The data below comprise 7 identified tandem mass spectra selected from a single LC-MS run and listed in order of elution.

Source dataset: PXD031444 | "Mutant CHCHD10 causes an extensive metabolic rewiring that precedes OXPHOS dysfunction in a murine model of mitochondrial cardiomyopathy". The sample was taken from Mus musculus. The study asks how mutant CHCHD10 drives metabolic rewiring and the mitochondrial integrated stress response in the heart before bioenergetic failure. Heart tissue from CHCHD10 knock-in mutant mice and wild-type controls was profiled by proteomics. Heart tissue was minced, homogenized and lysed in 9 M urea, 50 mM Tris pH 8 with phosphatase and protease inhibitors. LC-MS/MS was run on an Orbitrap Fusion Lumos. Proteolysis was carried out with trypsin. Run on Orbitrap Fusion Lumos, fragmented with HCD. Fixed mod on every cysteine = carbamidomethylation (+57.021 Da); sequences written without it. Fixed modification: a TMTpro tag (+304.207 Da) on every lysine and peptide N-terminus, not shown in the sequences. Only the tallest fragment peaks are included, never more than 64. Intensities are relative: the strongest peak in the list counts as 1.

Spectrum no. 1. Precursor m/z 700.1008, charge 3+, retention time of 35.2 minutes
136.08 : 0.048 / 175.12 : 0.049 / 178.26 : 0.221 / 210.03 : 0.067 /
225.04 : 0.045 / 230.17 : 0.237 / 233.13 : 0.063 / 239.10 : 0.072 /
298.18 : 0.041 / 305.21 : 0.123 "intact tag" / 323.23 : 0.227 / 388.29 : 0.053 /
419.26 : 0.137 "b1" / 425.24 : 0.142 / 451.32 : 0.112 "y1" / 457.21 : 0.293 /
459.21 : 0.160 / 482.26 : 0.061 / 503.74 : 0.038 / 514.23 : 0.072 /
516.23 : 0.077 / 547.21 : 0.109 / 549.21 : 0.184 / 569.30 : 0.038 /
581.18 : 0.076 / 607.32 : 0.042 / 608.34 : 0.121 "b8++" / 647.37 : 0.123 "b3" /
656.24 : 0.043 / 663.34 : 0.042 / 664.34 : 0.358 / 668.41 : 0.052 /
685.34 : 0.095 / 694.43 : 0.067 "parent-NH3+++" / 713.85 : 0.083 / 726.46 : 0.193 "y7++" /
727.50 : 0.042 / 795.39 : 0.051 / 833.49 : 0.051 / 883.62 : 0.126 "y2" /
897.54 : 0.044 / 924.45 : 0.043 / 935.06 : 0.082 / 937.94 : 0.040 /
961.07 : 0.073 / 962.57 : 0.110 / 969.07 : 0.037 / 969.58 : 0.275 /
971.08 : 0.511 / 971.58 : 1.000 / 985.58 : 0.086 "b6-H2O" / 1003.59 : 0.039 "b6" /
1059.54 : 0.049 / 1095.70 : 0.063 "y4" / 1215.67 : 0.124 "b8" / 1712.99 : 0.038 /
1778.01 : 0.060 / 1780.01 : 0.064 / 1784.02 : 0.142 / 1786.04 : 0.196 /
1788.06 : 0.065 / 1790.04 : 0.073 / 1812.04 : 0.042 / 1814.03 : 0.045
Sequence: NLDISRPDKK
Chance of being right: 0.99
Calculated mass: 2097.2728 Da; Neutral mass: 2097.281 Da; Order not shown by the fragments: L2-D3, I4-R6, P7-D8

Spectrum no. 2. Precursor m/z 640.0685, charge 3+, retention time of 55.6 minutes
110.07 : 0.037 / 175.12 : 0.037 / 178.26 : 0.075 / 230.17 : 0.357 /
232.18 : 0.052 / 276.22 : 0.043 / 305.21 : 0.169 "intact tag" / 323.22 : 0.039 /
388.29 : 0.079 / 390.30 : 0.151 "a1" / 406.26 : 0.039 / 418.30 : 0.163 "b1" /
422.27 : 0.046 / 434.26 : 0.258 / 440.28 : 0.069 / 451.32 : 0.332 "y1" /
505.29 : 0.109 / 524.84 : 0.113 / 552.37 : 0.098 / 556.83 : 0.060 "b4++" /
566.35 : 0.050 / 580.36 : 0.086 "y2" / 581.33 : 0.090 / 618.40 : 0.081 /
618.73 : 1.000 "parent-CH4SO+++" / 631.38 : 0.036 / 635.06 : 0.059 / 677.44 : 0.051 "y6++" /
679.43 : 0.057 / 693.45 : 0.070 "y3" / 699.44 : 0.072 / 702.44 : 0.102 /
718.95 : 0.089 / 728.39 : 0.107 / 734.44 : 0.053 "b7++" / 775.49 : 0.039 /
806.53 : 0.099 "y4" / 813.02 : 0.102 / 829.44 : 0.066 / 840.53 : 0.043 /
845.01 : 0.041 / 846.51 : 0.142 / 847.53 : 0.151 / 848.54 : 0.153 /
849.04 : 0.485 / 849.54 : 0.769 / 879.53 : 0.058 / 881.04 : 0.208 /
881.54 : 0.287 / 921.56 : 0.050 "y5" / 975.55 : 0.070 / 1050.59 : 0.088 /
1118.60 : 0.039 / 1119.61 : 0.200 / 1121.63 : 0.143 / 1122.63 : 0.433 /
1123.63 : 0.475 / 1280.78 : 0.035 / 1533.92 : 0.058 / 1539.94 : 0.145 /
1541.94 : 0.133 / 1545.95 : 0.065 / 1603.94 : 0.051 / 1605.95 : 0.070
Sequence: IM[Oxidation]KDILEK
Chance of being right: 0.90
Calculated mass: 1917.1791 Da; Neutral mass: 1917.184 Da; Order not shown by the fragments: none

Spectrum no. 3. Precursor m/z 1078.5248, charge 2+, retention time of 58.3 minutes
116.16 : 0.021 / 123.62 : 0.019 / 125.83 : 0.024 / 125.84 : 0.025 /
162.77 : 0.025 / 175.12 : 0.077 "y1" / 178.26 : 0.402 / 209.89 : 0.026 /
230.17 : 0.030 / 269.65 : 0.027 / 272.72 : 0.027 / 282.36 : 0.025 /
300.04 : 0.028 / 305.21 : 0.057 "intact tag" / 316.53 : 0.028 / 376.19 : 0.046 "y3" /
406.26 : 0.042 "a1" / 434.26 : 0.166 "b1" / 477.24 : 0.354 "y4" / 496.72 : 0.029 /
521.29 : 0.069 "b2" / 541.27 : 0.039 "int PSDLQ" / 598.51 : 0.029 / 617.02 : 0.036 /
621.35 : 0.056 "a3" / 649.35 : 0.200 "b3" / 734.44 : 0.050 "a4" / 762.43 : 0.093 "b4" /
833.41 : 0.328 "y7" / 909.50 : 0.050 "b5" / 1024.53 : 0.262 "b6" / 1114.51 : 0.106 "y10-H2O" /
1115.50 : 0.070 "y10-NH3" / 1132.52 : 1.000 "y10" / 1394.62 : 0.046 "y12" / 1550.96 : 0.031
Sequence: ESQLFDPSDLQDTSNR
Chance of being right: 0.99
Calculated mass: 2155.0354 Da; Neutral mass: 2155.035 Da; Order not shown by the fragments: P7-D9, L10-D12, S14-N15

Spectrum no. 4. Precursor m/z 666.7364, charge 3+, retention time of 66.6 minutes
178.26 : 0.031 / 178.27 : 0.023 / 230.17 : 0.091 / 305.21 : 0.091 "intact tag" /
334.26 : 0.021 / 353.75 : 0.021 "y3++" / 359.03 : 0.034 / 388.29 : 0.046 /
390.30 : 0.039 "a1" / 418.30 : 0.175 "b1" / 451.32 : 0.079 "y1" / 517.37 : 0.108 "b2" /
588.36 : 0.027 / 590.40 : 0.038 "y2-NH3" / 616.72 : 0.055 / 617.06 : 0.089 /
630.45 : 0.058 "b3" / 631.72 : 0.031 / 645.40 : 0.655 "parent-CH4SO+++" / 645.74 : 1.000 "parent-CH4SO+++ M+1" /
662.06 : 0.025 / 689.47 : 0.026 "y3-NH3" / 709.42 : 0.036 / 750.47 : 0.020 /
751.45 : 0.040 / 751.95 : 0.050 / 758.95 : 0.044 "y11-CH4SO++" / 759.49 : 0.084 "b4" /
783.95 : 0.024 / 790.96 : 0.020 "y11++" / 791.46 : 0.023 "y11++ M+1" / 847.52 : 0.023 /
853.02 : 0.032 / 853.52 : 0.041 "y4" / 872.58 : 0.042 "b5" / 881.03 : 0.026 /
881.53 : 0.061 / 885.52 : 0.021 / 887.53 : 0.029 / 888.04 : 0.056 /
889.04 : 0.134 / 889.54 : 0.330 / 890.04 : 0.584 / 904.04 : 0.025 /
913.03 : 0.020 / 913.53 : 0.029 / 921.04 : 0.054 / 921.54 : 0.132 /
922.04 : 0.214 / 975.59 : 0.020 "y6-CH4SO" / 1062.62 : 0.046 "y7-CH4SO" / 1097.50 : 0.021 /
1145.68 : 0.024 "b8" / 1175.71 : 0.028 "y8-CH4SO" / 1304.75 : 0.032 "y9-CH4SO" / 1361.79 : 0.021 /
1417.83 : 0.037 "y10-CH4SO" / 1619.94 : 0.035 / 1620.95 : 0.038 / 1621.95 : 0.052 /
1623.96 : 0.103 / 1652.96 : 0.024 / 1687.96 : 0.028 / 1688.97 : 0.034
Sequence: LVLELSGEM[Oxidation]VRK
Chance of being right: 0.90
Calculated mass: 1997.1840 Da; Neutral mass: 1997.187 Da; Order not shown by the fragments: S6-E8, V10-R11

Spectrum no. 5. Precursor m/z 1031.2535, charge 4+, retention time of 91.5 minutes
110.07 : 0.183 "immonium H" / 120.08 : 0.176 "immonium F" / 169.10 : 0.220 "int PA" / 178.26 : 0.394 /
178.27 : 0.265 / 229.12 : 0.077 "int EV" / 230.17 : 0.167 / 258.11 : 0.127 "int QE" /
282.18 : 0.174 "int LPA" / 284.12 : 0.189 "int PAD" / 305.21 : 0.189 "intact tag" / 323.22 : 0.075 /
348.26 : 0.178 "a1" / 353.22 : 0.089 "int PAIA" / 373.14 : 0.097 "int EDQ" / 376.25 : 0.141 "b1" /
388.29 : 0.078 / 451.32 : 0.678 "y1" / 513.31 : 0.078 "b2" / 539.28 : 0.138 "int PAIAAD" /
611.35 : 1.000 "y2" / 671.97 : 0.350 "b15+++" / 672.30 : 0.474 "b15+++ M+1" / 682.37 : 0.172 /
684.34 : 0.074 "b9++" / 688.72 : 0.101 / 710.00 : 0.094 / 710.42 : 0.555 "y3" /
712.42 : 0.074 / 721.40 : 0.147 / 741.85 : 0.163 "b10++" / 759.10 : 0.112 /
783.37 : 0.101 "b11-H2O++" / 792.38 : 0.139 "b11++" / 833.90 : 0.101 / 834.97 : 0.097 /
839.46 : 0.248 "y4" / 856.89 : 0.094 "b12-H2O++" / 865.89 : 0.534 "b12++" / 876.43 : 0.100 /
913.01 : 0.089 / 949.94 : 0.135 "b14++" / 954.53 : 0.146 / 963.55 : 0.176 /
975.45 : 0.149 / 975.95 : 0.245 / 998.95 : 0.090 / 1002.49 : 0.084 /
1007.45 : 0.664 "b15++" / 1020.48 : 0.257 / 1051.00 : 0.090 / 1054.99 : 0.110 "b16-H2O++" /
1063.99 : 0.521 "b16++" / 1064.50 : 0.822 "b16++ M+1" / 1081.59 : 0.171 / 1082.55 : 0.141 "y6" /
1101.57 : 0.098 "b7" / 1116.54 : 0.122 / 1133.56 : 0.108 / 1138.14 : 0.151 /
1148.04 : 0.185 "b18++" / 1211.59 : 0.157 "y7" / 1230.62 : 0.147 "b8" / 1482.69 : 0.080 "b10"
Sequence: AHCLSEVEHDTM[Oxidation]PADLPAIAADFVEDQEVCK
Chance of being right: 0.99
Calculated mass: 4120.9677 Da; Neutral mass: 4120.985 Da; Order not shown by the fragments: C3-V7, P13-A14, P17-A18, I19-V24, D26-Q27

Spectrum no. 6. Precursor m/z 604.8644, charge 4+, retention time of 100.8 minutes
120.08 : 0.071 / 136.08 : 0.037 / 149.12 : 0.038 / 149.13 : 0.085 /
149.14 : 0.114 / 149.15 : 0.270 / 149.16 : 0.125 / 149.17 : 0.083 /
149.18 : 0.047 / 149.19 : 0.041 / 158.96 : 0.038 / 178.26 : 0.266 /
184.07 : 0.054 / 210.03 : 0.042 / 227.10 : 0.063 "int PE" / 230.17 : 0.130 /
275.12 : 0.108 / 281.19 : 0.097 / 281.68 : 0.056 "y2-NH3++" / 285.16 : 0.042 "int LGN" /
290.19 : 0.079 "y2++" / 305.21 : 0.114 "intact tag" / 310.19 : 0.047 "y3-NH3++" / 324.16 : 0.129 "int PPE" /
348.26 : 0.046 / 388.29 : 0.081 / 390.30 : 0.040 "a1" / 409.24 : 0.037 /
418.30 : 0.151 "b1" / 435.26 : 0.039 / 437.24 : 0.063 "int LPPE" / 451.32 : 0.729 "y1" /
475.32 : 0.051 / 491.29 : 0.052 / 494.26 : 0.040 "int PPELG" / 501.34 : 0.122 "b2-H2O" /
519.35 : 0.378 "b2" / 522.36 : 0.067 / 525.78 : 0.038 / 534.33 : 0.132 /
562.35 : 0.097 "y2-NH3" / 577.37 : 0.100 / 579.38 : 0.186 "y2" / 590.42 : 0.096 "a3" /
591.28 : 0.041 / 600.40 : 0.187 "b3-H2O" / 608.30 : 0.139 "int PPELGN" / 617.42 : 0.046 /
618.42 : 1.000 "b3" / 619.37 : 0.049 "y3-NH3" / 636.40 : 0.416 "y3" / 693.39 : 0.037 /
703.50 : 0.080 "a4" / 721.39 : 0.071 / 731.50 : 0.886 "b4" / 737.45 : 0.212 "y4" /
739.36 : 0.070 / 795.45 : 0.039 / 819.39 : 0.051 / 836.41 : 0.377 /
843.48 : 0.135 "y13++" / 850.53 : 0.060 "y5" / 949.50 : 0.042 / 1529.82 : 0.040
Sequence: LTVLPPELGNLDLTGQK
Chance of being right: 0.99
Calculated mass: 2415.4234 Da; Neutral mass: 2415.428 Da; Order not shown by the fragments: P5-D12

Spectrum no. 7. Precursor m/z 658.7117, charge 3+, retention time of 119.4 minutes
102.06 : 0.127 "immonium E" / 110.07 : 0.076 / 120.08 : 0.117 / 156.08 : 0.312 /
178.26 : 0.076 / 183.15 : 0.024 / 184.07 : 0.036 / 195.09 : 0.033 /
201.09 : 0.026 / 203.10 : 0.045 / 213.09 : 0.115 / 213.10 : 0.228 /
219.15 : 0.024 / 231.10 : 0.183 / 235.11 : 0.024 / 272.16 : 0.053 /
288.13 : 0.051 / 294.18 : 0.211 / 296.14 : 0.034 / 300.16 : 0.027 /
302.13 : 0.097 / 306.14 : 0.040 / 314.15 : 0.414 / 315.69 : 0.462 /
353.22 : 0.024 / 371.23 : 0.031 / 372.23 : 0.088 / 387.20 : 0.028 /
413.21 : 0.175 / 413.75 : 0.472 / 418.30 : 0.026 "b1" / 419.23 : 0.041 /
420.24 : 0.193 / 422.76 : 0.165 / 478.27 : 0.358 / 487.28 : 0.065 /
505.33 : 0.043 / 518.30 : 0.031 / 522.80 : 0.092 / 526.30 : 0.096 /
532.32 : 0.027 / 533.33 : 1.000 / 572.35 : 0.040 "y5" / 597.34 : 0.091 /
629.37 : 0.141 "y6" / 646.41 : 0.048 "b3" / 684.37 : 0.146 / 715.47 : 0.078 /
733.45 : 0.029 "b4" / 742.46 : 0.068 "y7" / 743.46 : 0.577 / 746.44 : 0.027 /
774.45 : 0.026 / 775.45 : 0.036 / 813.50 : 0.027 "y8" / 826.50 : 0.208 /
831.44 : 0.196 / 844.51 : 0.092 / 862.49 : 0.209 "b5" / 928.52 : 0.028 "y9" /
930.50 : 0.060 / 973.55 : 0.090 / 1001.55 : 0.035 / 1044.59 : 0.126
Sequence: LLDSELADALGGLLNR
Chance of being right: 0.85
Calculated mass: 1973.1118 Da; Neutral mass: 1973.113 Da; Order not shown by the fragments: L2-D3, L6-A7, G12-R16